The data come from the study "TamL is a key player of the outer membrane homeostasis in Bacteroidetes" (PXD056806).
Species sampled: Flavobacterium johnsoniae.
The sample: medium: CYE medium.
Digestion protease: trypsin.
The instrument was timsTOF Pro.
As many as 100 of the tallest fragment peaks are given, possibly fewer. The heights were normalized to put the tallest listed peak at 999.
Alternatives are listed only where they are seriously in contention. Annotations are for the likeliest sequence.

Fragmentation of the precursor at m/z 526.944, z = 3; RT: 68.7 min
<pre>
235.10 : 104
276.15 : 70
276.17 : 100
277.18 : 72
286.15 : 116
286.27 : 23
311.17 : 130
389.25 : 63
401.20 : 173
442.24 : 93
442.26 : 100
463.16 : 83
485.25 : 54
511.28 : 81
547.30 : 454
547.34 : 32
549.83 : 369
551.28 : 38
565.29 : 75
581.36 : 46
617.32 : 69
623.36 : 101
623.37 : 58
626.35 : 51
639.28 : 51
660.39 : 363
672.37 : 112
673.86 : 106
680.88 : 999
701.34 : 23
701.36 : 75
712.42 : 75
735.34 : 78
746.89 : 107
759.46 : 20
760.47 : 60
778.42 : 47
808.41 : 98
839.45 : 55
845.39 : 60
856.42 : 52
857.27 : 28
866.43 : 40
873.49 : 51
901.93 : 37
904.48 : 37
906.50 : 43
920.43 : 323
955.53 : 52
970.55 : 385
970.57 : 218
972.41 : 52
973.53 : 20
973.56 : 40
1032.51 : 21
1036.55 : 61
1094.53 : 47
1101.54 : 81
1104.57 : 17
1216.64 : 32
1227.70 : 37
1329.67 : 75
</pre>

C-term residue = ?
Lysine, symbol K.

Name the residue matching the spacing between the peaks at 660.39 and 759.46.
Gap of 99.07 observed, consistent with residue mass 99.07 for valine (V).

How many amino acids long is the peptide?
Peptide length = 14 residues.

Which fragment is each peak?
y2 276.15, y3 389.25, y5 547.30, y6 660.39, y7 759.46, y9 970.55, y10^2 549.83, y11^2 623.36, y12^2 680.88, b9 1032.51, y4-H2O 442.26, y11-H2O 1227.70, y12-NH3^2 672.37, b4-H2O 463.16, b10-H2O 1101.54, b10-H2O^2 551.28, internal FK 276.17, internal PNV 311.17

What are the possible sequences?
SMDFKPNVLSALEK
Estimated confidence: firm

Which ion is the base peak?
That peak, m/z 680.88, is y12^2: the last 12 residues (DFKPNVLSALEK), charge 2+.